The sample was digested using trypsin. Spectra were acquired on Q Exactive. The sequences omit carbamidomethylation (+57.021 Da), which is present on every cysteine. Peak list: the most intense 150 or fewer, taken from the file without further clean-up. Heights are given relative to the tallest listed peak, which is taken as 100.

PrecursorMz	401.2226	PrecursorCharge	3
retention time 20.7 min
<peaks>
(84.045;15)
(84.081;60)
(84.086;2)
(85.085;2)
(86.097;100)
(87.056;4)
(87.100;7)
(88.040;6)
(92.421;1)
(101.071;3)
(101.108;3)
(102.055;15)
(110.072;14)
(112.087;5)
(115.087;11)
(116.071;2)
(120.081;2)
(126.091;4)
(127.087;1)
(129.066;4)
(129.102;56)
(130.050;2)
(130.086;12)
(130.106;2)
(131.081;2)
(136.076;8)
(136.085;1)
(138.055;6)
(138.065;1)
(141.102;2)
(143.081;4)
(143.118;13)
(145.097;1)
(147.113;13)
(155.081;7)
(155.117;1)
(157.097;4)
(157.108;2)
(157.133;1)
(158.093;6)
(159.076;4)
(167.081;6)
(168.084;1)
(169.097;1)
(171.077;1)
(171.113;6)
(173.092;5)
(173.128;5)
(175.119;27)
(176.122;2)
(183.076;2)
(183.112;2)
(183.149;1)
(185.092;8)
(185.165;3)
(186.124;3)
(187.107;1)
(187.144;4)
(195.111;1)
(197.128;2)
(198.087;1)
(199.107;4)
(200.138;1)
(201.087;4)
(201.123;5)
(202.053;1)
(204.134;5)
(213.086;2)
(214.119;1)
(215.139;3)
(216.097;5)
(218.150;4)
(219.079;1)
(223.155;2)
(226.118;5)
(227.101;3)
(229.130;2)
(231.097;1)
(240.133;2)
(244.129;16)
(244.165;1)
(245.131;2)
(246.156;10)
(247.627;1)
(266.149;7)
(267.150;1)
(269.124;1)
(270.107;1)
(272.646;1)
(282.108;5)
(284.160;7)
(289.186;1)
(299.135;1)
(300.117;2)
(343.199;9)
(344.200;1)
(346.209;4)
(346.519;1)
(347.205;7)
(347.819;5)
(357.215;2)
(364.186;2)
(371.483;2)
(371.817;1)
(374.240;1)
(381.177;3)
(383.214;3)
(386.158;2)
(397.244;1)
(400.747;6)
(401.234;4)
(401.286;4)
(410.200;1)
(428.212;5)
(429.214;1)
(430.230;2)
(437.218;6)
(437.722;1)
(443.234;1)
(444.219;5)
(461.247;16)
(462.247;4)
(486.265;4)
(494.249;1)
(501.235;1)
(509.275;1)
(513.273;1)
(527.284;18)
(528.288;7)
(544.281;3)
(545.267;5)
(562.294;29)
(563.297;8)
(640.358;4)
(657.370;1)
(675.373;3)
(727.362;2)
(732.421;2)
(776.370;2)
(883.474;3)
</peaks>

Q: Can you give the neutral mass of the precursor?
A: The neutral mass is 1200.646 Da, from (m/z − 1.00728) × 3.

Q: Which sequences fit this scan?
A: KDPSVITNTAR (0.99)

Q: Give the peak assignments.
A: 84.081 [imm K-NH3] | 85.085 [imm K-NH3 13C] | 86.097 [imm L/I] | 87.056 [imm N] | 87.100 [imm L/I 13C] | 88.040 [imm D] | 101.108 [a1] | 112.087 [imm R-NH3] | 157.108 [y1-H2O] | 158.093 [y1-NH3] | 175.119 [y1] | 176.122 [y1 13C] | 226.118 [b2-H2O] | 227.101 [b2-NH3] | 229.130 [y2-NH3] | 244.129 [b2] | 245.131 [b2 13C] | 246.156 [y2] | 266.149 [int PSV-H2O] | 267.150 [int PSV-H2O 13C] | 272.646 [y5-H2O^2] | 282.108 [int DPS-H2O] | 284.160 [int PSV] | 300.117 [int DPS] | 347.205 [y3] | 397.244 [int PSVI] | 410.200 [b4-H2O] | 428.212 [b4] | 429.214 [b4 13C] | 430.230 [int ITNT] | 443.234 [y4-H2O] | 444.219 [y4-NH3] | 461.247 [y4] | 462.247 [y4 13C] | 509.275 [b5-H2O] | 527.284 [b5] | 528.288 [b5 13C] | 544.281 [y5-H2O] | 545.267 [y5-NH3] | 562.294 [y5] | 563.297 [y5 13C] | 640.358 [b6] | 657.370 [y6-H2O] | 675.373 [y6]

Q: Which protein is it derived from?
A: Phosphoglycerate kinase (PANT1444_LOCUS7627, A0A7S0HHM6), residues 43 to 53 (other genes whose proteins hold it: 1).

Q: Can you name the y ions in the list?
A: y1, y2, y3, y4, y5 and y6.